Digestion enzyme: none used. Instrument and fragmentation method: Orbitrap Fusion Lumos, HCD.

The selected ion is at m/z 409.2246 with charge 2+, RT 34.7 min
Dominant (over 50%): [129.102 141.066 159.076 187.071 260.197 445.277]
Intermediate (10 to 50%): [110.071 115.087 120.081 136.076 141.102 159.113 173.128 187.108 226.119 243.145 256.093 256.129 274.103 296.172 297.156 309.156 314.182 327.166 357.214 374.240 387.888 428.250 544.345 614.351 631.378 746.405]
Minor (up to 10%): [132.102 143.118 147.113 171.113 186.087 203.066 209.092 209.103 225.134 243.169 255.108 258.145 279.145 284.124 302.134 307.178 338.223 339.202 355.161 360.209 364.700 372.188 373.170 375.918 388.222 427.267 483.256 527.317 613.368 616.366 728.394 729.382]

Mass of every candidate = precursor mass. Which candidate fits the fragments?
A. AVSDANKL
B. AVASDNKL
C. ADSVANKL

C fits best. Matching b and y ions: 8 for A, 5 for B and 10 for C.

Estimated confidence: 99%
Interpreted peaks: [(132.10, "y1"), (143.12, "int VA-CO"), (159.08, "a2"), (159.11, "int SV-CO"), (171.11, "int VA"), (186.09, "int AN"), (187.07, "b2"), (187.11, "int SV"), (203.07, "int DS"), (243.15, "int NK"), (243.17, "y2-NH3"), (256.09, "b3-H2O"), (258.15, "int SVA"), (260.20, "y2"), (274.10, "b3"), (284.12, "int DSV-H2O"), (302.13, "int DSV"), (314.18, "int ANK"), (355.16, "b4-H2O"), (357.21, "y3-NH3"), (364.70, "y7-H2O^2+"), (372.19, "int SVAN"), (373.17, "b4"), (374.24, "y3"), (427.27, "y4-H2O"), (428.25, "y4-NH3"), (445.28, "y4"), (527.32, "y5-NH3"), (544.35, "y5"), (613.37, "y6-H2O"), (614.35, "y6-NH3"), (631.38, "y6"), (728.39, "y7-H2O"), (729.38, "y7-NH3"), (746.41, "y7")]